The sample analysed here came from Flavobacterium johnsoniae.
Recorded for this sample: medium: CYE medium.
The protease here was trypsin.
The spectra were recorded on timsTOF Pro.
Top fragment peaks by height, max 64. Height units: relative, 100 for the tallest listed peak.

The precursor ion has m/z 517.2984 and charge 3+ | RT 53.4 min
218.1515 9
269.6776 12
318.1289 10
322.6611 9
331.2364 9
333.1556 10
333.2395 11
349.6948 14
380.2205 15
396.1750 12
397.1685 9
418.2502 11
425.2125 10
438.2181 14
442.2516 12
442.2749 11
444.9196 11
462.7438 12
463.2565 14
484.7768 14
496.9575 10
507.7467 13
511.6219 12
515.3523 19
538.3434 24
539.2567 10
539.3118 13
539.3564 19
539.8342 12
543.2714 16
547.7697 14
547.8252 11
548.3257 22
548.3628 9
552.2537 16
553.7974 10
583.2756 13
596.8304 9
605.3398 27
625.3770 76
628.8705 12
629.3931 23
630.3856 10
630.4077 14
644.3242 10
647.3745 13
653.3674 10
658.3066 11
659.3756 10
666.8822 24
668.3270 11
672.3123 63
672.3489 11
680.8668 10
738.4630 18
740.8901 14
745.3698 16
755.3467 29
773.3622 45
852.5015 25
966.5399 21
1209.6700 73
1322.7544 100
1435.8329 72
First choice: NLIDKNNISHLIR
Reliability: 99%
Modified residues: none; Monoisotopic mass: 1548.8736 Da; Bonds covered: 9 of 12; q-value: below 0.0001; Protein match: HEAT repeat domain-containing protein (Fjoh_2446, A5FH44); Protein's organism: Flavobacterium johnsoniae
Fragment matches:
y4++: 269.6776
b6++: 349.6948
b8++: 463.2565
p-NH3+++: 511.6219
y4: 538.3434
y9-NH3++: 539.3118
y9++: 547.8252
y10-NH3++: 596.8304
y10++: 605.3398
y5: 625.3770
y11-NH3++: 653.3674
y6: 738.4630
y7: 852.5015
y8: 966.5399
y10: 1209.6700
y11: 1322.7544
y12: 1435.8329
Probable second peptide in the scan: AMRPSETFNAIIAK (3+, m/z 516.94): y2 218.1515, y3 331.2364, y5 515.3523, b5 543.2714, y6 629.3931, b6 672.3123, b7 773.3622